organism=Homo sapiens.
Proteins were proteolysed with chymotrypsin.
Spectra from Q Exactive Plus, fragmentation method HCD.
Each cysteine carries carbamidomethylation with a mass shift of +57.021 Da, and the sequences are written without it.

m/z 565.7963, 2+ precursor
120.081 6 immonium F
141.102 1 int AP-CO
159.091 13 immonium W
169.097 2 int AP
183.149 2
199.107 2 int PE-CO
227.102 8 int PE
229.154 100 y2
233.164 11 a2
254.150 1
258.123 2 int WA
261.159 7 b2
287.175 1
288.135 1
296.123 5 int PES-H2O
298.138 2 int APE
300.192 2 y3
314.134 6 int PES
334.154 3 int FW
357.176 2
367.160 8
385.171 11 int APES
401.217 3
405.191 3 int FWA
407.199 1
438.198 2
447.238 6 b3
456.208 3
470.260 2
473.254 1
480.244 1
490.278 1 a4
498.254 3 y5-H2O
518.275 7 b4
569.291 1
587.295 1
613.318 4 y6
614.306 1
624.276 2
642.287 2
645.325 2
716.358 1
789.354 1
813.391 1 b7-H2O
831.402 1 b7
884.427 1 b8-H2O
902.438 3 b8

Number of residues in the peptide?
10 residues long.

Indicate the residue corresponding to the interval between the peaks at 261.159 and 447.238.
Subtraction gives 186.079, which matches the residue mass of tryptophan (W) (186.079).

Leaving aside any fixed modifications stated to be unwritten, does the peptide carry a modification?
None.

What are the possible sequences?
IFWAPESAPL 99%

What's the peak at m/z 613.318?
m/z 613.318: y6, the last 6 residues (PESAPL), charge 1+.

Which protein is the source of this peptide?
Cofilin-1 (CFL1, P23528), residues 102 to 111 (shared; other genes: 1).

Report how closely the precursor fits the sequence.
Since the calculated m/z is 565.7977, the error works out to -2.4 ppm.

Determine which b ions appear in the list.
b2, b3, b4, b7 and b8.